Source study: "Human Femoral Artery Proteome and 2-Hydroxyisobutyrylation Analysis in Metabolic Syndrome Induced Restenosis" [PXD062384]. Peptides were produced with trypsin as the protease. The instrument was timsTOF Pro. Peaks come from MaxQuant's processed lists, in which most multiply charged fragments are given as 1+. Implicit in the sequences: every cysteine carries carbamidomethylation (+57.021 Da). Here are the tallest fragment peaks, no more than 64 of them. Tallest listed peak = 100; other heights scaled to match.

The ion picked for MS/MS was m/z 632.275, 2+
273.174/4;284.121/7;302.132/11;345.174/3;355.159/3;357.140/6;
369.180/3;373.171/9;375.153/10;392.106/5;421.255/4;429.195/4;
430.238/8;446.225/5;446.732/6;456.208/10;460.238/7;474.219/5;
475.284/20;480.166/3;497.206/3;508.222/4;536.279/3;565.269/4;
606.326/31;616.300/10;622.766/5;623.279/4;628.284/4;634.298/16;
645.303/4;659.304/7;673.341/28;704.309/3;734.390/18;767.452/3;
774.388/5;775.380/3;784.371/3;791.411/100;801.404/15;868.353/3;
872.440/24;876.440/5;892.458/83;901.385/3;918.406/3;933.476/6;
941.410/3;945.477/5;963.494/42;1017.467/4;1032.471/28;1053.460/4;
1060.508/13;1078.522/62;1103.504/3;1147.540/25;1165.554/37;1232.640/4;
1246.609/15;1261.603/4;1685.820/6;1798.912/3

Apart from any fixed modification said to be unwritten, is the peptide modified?
No, none.

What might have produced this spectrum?
CACAQGWTGPR (very likely)

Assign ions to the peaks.
392.106  b3+
430.238  y4+
508.222  y9-NH3++
673.341  y6+
784.371  y7-NH3+
801.404  y7+
872.440  y8+
1032.471  y9+
1103.504  y10+

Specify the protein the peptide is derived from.
Neurogenic locus notch homolog protein 3 (NOTCH3, Q9UM47), residues 1361 to 1371.

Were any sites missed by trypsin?
There are none.

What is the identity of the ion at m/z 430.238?
m/z 430.238 corresponds to y4+, i.e. the last 4 residues (TGPR), charge 1+.